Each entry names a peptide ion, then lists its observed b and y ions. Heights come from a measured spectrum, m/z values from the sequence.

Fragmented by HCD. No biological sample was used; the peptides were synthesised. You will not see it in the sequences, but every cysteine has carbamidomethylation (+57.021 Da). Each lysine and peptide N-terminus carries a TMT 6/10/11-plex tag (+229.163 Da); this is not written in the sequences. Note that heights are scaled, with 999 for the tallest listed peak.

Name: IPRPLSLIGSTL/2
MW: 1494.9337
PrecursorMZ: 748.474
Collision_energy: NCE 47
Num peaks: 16
132.102 170 y1
233.150 320 y2
343.254 999 b1
440.307 30 b2
447.292 529 b6++
503.834 220 b7++
560.376 130 b8++
588.887 140 b9++
596.408 90 b3
632.403 50 b10++
806.545 50 b5
893.577 230 b6
1006.661 130 b7
1119.745 30 b8
1153.694 290 y11
1176.767 40 b9

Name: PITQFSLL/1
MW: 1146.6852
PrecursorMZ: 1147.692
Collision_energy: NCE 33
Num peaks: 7
327.223 40 b1
440.307 899 b2
541.355 669 b3
669.413 999 b4
816.482 779 b5
903.514 879 b6
1016.598 430 b7

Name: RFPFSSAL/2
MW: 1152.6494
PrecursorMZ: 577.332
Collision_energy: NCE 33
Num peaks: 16
132.102 220 y1
203.139 310 y2
290.171 50 y3
377.203 30 y4
386.271 170 b1
389.234 130 b4++
432.750 180 b5++
476.266 659 b6++
511.785 999 b7++
533.340 100 b2
621.324 110 y6
768.393 30 y7
777.461 40 b4
864.493 40 b5
951.525 70 b6
1022.562 50 b7

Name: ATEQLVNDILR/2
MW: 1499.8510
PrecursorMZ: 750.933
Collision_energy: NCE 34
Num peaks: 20
175.119 619 y1
288.203 80 y2
301.207 420 b1
401.287 999 y3
402.255 80 b2
516.314 70 y4
531.298 270 b3
630.357 90 y5
659.356 350 b4
729.425 340 y6
772.440 440 b5
842.509 110 y7
871.509 250 b6
970.568 170 y8
985.552 90 b7
1099.611 100 y9
1100.578 639 b8
1200.658 210 y10
1213.663 100 b9
1326.747 100 b10

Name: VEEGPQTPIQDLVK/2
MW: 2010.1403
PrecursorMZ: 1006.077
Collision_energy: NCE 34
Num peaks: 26
329.239 470 b1
376.276 999 y1
458.281 529 b2
475.344 340 y2
587.324 729 b3
588.428 859 y3
644.345 450 b4
684.408 20 y10++
703.455 240 y4
712.919 20 y11++
741.398 50 b5
831.514 240 y5
869.457 340 b6
944.598 40 y6
970.504 759 b7
1041.651 919 y7
1142.698 170 y8
1180.641 180 b9
1308.700 110 b10
1367.810 240 y10
1423.727 340 b11
1424.831 370 y11
1536.811 100 b12
1553.874 80 y12
1635.879 140 b13
1682.916 80 y13

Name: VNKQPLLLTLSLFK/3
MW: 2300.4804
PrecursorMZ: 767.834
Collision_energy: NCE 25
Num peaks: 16
376.276 500 y1
464.803 166 b4++
523.344 999 y2
569.871 333 b6++
626.413 666 b7++
636.428 333 y3
682.955 833 b8++
723.460 999 y4
733.479 666 b9++
790.021 833 b10++
833.537 666 b11++
836.544 166 y5
890.079 500 b12++
937.592 500 y6
963.613 333 b13++
1050.676 333 y7

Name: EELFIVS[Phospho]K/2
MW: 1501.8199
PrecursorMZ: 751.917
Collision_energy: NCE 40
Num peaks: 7
359.213 490 b1
376.276 370 y1
488.255 999 b2
601.339 829 b3
748.408 959 b4
861.492 400 b5
960.560 110 b6

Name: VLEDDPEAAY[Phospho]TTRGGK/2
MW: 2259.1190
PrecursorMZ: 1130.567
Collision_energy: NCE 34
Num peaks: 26
329.239 320 b1
376.276 20 y1
433.297 20 y2
442.323 140 b2
490.319 80 y3
571.365 140 b3
617.313 30 y9++
646.420 20 y4
686.392 360 b4
730.361 300 y11++
747.467 30 y5
787.874 70 y12++
801.419 999 b5
845.388 10 y13++
848.515 30 y6
885.911 20 b13++
942.933 10 b15++
966.451 30 y15++
1027.515 50 b7
1091.545 20 y7
1098.552 20 b8
1162.582 20 y8
1169.589 10 b9
1233.619 40 y9
1459.714 170 y11
1574.741 30 y12

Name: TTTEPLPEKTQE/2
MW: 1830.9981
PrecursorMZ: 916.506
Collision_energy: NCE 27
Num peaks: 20
331.218 150 b1
432.266 110 b2
480.764 10 y6++
533.313 120 b3
662.356 809 b4
728.427 240 b9++
734.425 180 y4
759.409 70 b5
778.950 230 b10++
842.980 380 b11++
863.467 30 y5
872.493 450 b6
960.520 699 y6
1073.604 50 y7
1098.588 140 b8
1170.657 999 y8
1299.699 120 y9
1400.747 130 y10
1455.846 20 b9
1501.795 180 y11

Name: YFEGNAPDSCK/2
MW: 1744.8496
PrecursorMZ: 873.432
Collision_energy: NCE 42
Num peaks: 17
376.276 350 y1
393.234 999 b1
536.306 180 y2
540.302 350 b2
623.338 609 y3
669.345 290 b3
726.366 210 b4
738.365 60 y4
835.418 390 y5
840.409 430 b5
906.455 90 y6
911.446 120 b6
1020.498 20 y7
1077.520 50 y8
1123.526 40 b8
1206.562 10 y9
1353.631 20 y10

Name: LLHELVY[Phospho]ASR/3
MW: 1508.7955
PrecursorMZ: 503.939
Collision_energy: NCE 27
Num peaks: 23
175.119 40 y1
262.151 30 y2
297.202 460 b3++
333.188 70 y3
338.147 110 y5++
343.254 20 b1
361.724 999 b4++
394.689 120 y6++
418.266 500 b5++
456.338 250 b2
459.210 40 y7++
467.800 170 b6++
527.740 50 y8++
576.218 340 y4
589.315 50 b7++
593.397 190 b3
624.833 40 b8++
668.349 20 b9++
675.286 410 y5
722.440 70 b4
788.370 340 y6
835.524 10 b5
917.413 90 y7